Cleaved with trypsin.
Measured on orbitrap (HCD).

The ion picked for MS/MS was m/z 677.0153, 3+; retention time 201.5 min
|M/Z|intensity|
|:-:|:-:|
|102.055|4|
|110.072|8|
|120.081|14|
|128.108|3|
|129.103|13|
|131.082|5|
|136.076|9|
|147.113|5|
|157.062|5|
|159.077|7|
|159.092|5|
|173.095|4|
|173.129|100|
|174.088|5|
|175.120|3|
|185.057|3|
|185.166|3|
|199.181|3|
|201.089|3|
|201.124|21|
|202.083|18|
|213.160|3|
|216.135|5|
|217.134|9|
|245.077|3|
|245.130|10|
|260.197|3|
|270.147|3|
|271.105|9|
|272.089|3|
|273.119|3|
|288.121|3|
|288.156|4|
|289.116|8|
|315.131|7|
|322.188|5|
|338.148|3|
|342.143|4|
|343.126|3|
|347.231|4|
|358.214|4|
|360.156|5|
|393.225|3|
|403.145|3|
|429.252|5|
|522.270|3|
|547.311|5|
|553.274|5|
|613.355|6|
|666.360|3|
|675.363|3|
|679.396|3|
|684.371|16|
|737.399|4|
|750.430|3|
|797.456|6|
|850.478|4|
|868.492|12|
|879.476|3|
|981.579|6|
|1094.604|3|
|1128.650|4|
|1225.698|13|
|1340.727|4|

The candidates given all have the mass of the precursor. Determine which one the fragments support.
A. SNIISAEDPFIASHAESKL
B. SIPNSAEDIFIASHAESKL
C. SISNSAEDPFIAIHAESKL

It's C: SISNSAEDPFIAIHAESKL.

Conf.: 99%
Peak annotations: 102.055 -> imm E, 110.072 -> imm H, 120.081 -> imm F, 131.082 -> int. SA-CO, 159.077 -> int. SA, 173.095 -> int. AE-CO, 173.129 -> a2, 174.088 -> int. SN-CO, 201.089 -> int. AE, 201.124 -> b2, 202.083 -> int. SN, 216.135 -> int. SK, 217.134 -> int. PF-CO, 245.077 -> int. ED, 245.130 -> int. PF, 260.197 -> y2, 270.147 -> b3-H2O, 271.105 -> int. SNS-H2O, 273.119 -> int. NSA, 288.121 -> int. SAE, 288.156 -> b3, 289.116 -> int. SNS, 322.188 -> int. AIH, 338.148 -> int. HAE, 347.231 -> y3, 358.214 -> int. PFI, 360.156 -> int. DPF, 393.225 -> int. AIHA, 403.145 -> int. SAED, 429.252 -> int. PFIA, 547.311 -> y5, 613.355 -> y11^2+, 666.360 -> y6-H2O, 679.396 -> int. PFIAIH, 684.371 -> y6, 797.456 -> y7, 850.478 -> y8-H2O, 868.492 -> y8, 981.579 -> y9, 1128.650 -> y10, 1225.698 -> y11, 1340.727 -> y12